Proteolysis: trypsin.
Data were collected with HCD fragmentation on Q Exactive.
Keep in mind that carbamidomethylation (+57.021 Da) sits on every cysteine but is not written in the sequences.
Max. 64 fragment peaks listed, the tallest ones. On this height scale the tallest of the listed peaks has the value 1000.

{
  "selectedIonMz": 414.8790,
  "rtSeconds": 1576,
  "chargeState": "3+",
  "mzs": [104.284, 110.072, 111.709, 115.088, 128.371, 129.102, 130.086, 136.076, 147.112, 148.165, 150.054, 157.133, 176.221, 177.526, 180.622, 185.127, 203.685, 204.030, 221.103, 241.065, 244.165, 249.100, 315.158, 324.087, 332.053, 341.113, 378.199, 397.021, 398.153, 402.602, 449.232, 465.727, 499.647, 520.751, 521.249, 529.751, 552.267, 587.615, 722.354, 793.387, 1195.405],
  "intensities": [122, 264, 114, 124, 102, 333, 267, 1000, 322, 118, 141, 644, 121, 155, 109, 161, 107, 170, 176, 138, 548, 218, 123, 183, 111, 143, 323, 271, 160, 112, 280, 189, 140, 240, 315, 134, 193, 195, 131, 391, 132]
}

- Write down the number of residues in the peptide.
  Peptide length = 12 residues.

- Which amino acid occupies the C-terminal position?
  Lysine (K).

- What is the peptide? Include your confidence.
  1. ALQHACIASGSK, 0.99

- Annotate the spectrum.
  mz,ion
157.133,a2
793.387,y8
129.102,y1-H2O
378.199,y4
147.112,y1
521.249,y10-NH3++
449.232,y5
130.086,y1-NH3
110.072,immonium H
520.751,y10-H2O++
465.727,y9++
185.127,b2
529.751,y10++
722.354,y7

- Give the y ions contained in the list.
  y1, y4, y5, y7, y8, y9 and y10.